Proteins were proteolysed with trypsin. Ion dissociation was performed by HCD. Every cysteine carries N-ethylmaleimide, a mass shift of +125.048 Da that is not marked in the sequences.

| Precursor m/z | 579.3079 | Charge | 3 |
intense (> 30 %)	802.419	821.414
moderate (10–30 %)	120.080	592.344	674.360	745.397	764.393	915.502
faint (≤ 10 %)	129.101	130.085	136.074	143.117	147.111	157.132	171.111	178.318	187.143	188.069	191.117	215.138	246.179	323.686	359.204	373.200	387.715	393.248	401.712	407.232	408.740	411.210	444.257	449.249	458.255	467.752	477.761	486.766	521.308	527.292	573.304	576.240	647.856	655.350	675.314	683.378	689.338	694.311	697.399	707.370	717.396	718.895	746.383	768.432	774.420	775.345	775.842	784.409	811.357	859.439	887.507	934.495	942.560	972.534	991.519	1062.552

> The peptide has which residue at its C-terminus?
Lysine, written K.

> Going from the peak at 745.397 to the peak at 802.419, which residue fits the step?
gap=57.022; residue=glycine (G); residue mass=57.021

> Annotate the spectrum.
y1 +K = 147.111, y2 +V = 246.179, y3 +F = 393.248, y4 +Q = 521.308, y5 +A = 592.344, y6 +D = 707.370, y7 +G = 764.393, y8 +G = 821.414, y8 2+ = 411.210, y9 +L = 934.495, y9 2+ = 467.752, y10 +G = 991.519, y11 +A = 1062.552, b4 = 527.292, b5 +F = 674.360, b6 +A = 745.397, b6 2+ = 373.200, b7 +G = 802.419, b7 2+ = 401.712, b8 +L = 915.502, b8 2+ = 458.255, b9 2+ +G = 486.766, y1-H2O = 129.101, y1-NH3 = 130.085, y7-H2O = 746.383, b3-NH3 2+ = 191.117, b7-H2O = 784.409, b8-H2O 2+ = 449.249, b9-H2O 2+ = 477.761, a7 = 774.420, a8 = 887.507, parent-H2O 3+ = 573.304, int GL-CO = 143.117, int GL = 171.111, immonium F = 120.080

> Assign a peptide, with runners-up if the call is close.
{"LRQEFAGLGGDAQFVK": "secure"}

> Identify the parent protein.
DEAD/DEAH box helicase domain protein (AAT19DRAFT_9539, A0A2T0A2I0, Rhodotorula toruloides), residues 427 to 442 (not unique: other genes encoding it, 1).